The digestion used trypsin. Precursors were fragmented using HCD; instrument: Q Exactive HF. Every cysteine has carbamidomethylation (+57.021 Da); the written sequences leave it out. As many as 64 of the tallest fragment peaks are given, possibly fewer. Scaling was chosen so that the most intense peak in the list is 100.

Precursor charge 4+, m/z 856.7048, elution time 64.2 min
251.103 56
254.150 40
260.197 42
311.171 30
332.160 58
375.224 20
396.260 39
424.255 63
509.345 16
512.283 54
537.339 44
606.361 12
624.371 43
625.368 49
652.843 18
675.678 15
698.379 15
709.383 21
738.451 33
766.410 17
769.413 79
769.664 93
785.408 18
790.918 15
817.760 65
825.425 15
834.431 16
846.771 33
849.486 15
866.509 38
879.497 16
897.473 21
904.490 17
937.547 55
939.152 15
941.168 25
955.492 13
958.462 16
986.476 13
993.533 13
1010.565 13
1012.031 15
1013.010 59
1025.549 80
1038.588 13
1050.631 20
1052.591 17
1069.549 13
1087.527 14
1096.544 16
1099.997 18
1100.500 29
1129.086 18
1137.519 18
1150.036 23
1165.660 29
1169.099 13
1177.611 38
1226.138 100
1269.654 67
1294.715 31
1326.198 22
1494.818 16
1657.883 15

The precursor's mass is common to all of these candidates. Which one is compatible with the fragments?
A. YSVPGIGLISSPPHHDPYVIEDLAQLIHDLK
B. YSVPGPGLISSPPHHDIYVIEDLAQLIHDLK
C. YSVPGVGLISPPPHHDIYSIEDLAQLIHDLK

Answer: C

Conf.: 99%
What each peak is: 251.103: b2; 254.150: int. VPG; 260.197: y2; 311.171: int. PGVG; 332.160: b3-H2O; 375.224: y3; 424.255: int. PGVGL; 512.283: y4; 537.339: int. PGVGLI; 625.368: y5; 738.451: y6; 769.413: y28++++; 769.664: y28++++ 13C; 785.408: y20+++; 817.760: y21+++; 846.771: y22+++; 849.486: y7-NH3; 866.509: y7; 937.547: y8; 941.168: y25+++; 1012.031: y17++; 1025.549: y28+++; 1050.631: y9; 1129.086: y19++; 1165.660: y10; 1169.099: y20-NH3++; 1177.611: y20++; 1226.138: y21++; 1269.654: y22++; 1326.198: y23++; 1494.818: y13; 1657.883: y14